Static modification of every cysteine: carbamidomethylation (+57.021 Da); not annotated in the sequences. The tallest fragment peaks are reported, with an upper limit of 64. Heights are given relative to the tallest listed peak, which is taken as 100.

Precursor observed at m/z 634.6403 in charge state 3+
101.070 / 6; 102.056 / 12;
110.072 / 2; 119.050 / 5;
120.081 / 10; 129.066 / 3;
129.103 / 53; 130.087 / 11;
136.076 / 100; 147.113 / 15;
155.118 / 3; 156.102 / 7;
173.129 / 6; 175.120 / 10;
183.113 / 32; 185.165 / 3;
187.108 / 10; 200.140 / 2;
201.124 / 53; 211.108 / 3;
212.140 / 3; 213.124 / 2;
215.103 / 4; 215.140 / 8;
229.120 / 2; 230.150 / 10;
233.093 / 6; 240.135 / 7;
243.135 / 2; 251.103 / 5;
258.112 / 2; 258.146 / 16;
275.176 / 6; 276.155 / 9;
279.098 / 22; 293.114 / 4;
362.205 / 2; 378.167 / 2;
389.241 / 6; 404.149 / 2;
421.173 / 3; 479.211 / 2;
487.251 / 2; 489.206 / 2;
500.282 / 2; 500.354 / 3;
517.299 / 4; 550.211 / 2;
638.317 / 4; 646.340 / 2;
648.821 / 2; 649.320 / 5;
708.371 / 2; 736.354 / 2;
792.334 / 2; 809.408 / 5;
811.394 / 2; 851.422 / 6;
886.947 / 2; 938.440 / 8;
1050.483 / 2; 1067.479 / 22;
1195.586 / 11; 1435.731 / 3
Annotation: 147.113: y1 +K | 276.155: y2 +E | 389.241: y3 +I | 517.299: y4 +Q | 646.340: y5 +E | 809.408: y6 +Y | 938.440: y7 +E | 1067.479: y8 +E | 1195.586: y9 +K | 648.821: y10(2+) +T | 886.947: y14(2+) | 229.120: b2 +EV | 129.103: y1-H2O | 130.087: y1-NH3 | 258.146: y2-H2O | 1050.483: y8-NH3 | 211.108: b2-H2O | 489.206: b4-H2O | 102.056: a1 | 201.124: a2 | 187.108: int DV-CO | 212.140: int TK-H2O | 215.103: int DV | 215.140: int IE-CO | 230.150: int TK | 243.135: int IE | 251.103: int YD-CO | 279.098: int YD | 293.114: int EY | 378.167: int VYD | 421.173: int YEQ | 479.211: int YDVT | 101.070: imm Q | 136.076: imm Y
Proposed peptides: {"EVYDVTKEEYEQIEK": "99%"}
Mods: none
Calculated mass: 1900.8942 Da
Precursor mass error: +2.6 ppm
Intensity explained: 75%
Bonds covered: 12 of 14
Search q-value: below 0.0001
Residues the ladder does not order: Y3-V5

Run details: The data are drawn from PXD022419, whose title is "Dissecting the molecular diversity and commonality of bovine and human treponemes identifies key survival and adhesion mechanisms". Proteins were cut into peptides with trypsin. Acquired on Q Exactive.